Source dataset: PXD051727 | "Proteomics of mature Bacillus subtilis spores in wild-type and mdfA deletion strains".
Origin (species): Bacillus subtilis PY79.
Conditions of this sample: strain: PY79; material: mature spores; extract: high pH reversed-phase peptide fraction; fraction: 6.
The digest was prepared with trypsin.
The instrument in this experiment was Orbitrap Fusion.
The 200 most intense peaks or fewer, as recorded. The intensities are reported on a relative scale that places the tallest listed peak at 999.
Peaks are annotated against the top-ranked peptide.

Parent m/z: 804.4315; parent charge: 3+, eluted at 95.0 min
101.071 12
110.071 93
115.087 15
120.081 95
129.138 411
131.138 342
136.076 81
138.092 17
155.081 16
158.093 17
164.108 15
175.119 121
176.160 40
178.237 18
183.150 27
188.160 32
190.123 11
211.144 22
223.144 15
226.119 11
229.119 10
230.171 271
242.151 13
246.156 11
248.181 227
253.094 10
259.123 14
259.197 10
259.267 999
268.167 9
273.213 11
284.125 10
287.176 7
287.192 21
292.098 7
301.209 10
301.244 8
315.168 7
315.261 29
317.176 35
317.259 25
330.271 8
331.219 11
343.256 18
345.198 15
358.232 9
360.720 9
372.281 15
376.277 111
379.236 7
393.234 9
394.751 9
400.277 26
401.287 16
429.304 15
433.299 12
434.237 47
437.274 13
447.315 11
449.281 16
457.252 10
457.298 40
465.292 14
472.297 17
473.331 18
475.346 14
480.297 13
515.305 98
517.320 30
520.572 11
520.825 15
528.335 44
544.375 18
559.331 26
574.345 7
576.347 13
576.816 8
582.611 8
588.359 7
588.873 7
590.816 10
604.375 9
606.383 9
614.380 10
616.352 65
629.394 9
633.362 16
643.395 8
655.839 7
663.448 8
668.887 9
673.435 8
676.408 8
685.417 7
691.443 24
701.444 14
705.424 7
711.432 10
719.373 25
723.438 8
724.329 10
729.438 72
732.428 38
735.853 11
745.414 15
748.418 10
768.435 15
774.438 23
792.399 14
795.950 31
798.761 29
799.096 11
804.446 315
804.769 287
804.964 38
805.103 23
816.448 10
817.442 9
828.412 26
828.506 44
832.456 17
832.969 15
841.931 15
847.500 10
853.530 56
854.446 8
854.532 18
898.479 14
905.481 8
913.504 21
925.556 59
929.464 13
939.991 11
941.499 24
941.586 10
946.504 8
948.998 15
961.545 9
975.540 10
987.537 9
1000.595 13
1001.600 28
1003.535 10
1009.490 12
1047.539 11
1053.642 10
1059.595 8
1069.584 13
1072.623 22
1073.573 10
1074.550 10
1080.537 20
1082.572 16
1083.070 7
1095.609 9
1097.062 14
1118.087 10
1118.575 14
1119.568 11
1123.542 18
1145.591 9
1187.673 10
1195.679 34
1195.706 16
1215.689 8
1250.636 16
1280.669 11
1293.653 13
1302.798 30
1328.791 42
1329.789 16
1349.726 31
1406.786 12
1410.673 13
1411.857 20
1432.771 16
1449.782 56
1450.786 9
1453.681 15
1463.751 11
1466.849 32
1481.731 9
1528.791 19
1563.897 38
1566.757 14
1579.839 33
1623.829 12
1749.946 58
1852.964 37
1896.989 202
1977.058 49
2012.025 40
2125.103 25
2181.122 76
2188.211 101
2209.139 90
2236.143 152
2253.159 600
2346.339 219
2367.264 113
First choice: not identified